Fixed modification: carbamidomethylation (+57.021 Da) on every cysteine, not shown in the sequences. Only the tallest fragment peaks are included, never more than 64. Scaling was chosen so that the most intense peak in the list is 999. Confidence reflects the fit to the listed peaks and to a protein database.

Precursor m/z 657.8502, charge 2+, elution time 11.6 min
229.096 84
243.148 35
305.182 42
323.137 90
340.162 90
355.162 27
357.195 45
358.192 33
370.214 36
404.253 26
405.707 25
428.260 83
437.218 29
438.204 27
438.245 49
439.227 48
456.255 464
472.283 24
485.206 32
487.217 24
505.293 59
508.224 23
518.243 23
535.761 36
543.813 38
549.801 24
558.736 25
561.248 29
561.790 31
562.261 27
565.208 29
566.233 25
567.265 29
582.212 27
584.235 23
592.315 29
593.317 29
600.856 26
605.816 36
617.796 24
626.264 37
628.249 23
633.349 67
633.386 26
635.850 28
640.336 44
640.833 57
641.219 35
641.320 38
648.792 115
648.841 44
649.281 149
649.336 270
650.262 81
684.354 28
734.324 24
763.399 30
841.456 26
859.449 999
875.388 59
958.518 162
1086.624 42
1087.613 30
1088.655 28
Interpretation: NNKVPEQTVTGK, probability 99%
Monoisotopic mass: 1313.6939 Da | Precursor mass error: -6.1 ppm | Share of listed intensity explained: 61% | Cleavages seen: 7 of 11 | Measured neutral mass: 1313.686 Da | Order taken from the database: P5-E6, T10-K12
Labelled peaks:
229.096 84 b_2
243.148 35 unknown
305.182 42 y_3
323.137 90 unknown
340.162 90 b_3-NH3
355.162 27 int. PEQ
357.195 45 unknown
358.192 33 unknown
370.214 36 unknown
404.253 26 y_4
405.707 25 b_7^2
428.260 83 a_4
437.218 29 unknown
438.204 27 unknown
438.245 49 b_4-H2O
439.227 48 b_4-NH3
456.255 464 b_4
472.283 24 unknown
485.206 32 unknown
487.217 24 unknown
505.293 59 y_5
508.224 23 unknown
518.243 23 unknown
535.761 36 unknown
543.813 38 y_10^2
549.801 24 unknown
558.736 25 unknown
561.248 29 unknown
561.790 31 unknown
562.261 27 unknown
565.208 29 unknown
566.233 25 unknown
567.265 29 unknown
582.212 27 unknown
584.235 23 unknown
592.315 29 y_11-NH3^2
593.317 29 unknown
600.856 26 unknown
605.816 36 unknown
617.796 24 unknown
626.264 37 unknown
628.249 23 unknown
633.349 67 y_6
633.386 26 unknown
635.850 28 unknown
640.336 44 unknown
640.833 57 unknown
641.219 35 unknown
641.320 38 unknown
648.792 115 unknown
648.841 44 precursor-H2O^2
649.281 149 unknown
649.336 270 precursor-NH3^2
650.262 81 unknown
684.354 28 unknown
734.324 24 unknown
763.399 30 unknown
841.456 26 y_8-H2O
859.449 999 y_8
875.388 59 unknown
958.518 162 y_9
1086.624 42 y_10
1087.613 30 unknown
1088.655 28 unknown

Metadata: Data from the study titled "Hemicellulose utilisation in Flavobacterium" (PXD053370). Sampled organism(s): Flavobacterium sp. F52. Experimental condition: strain: DSM2064 (UW101); material: whole cells; medium: minimal A medium with xyloglucan. Peptides were produced with trypsin as the protease. MS/MS acquired on Orbitrap Fusion.